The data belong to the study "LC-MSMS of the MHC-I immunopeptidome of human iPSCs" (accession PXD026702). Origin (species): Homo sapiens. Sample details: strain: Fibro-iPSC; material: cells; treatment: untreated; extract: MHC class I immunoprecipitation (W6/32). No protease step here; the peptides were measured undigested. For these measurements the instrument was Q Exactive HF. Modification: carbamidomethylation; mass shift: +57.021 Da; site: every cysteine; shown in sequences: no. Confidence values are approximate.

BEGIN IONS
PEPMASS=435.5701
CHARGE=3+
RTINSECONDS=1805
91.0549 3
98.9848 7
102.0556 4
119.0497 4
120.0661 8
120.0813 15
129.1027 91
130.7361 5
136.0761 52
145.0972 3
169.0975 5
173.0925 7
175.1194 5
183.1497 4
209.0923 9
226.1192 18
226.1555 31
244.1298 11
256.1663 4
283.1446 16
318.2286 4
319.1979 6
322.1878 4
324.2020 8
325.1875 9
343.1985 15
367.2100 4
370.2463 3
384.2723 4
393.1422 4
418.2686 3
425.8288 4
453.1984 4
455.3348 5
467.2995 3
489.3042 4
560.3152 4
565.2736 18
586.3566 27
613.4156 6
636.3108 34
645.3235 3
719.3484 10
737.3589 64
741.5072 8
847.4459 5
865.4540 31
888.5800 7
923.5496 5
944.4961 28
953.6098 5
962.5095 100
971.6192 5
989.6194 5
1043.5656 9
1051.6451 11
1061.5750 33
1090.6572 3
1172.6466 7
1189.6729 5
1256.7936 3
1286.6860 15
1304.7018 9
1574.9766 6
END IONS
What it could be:
#1 DKVPKTAENFR: 0.99
Modified residues: none
Elemental formula: C57H93N17O18
Calculated monoisotopic mass: 1303.6884 Da
Bond coverage: 9 of 10
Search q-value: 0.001
Source protein: Peptidyl-prolyl cis-trans isomerase A (PPIA, P62937)
Protein positions: 27-37
Species: Homo sapiens
Ions assigned: y8 (962.51); y6 (737.36); y5 (636.31); y9 (1061.58); internal-PK (226.16); y7 (865.45); y8-H2O (944.50); b2-H2O (226.12); y4 (565.27); imm(F) (120.08); b3 (343.20); b2 (244.13); y6-H2O (719.35); b3-H2O (325.19); y9-H2O (1043.57); parent (1304.70); internal-TA (173.09); y10-NH3 (1172.65); y10 (1189.67); y1 (175.12); y7-H2O (847.45); imm(E) (102.06); y2 (322.19); internal-TA-CO (145.10)